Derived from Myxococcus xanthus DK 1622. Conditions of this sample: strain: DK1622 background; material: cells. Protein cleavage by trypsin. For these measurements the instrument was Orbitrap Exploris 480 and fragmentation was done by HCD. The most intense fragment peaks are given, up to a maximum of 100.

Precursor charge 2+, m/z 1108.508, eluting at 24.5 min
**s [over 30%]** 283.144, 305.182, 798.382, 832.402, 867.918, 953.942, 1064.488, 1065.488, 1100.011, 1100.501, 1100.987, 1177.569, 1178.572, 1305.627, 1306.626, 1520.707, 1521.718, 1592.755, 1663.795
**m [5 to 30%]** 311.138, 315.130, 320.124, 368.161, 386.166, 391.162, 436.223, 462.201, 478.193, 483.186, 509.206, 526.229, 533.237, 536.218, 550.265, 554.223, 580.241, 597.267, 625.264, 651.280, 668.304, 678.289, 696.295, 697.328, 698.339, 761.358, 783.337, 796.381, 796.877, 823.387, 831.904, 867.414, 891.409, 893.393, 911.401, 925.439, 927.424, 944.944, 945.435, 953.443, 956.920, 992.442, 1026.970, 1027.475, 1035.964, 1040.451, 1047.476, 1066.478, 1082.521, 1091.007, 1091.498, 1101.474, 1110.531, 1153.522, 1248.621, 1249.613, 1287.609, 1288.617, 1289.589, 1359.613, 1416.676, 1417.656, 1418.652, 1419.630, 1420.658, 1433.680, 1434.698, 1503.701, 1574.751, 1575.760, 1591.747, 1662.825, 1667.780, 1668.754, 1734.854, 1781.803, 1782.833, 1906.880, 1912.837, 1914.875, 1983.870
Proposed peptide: YFGDAAASQGALHETFNMASK - 0.99
Mods: none | Protein: Pyruvate dehydrogenase E1 component subunit alpha (pdhA, Q1D8Y8) | Taxon: Myxococcus xanthus | Peptide ends: one end was not made by the enzyme | Residues the ladder does not order: A19-K21
Interpreted peaks: a2+ = 283.144, y3+ = 305.182, b2+ = 311.138, int(GDAA) = 315.130, int(FGD) = 320.124, b3+ = 368.161, int(FGDA) = 391.162, y4+ = 436.223, b4+ = 483.186, a5+ = 526.229, y5-NH3+ = 533.237, b5-H2O+ = 536.218, y5+ = 550.265, b5+ = 554.223, a6+ = 597.267, b6+ = 625.264, a7+ = 668.304, b7-H2O+ = 678.289, b7+ = 696.295, y6+ = 697.328, b8+ = 783.337, y15++ = 796.381, y7+ = 798.382, y16-NH3++ = 823.387, y16++ = 831.904, y17++ = 867.414, b9-H2O+ = 893.393, b9+ = 911.401, y8+ = 927.424, y19-NH3++ = 944.944, y19++ = 953.443, y20++ = 1026.970, y9-NH3+ = 1047.476, y9+ = 1064.488, y9+ M+1 = 1065.488, precursor-NH3++ = 1100.011, y10+ = 1177.569, y10+ M+1 = 1178.572, y11+ = 1248.621, y12-H2O+ = 1287.609, y12-NH3+ = 1288.617, b13+ = 1289.589, y12+ = 1305.627, y12+ M+1 = 1306.626, y13-NH3+ = 1416.676, b14+ = 1418.652, y13+ = 1433.680, y14-NH3+ = 1503.701, y14+ = 1520.707, y14+ M+1 = 1521.718, y15-NH3+ = 1574.751, y15-NH3+ M+1 = 1575.760, y15+ = 1591.747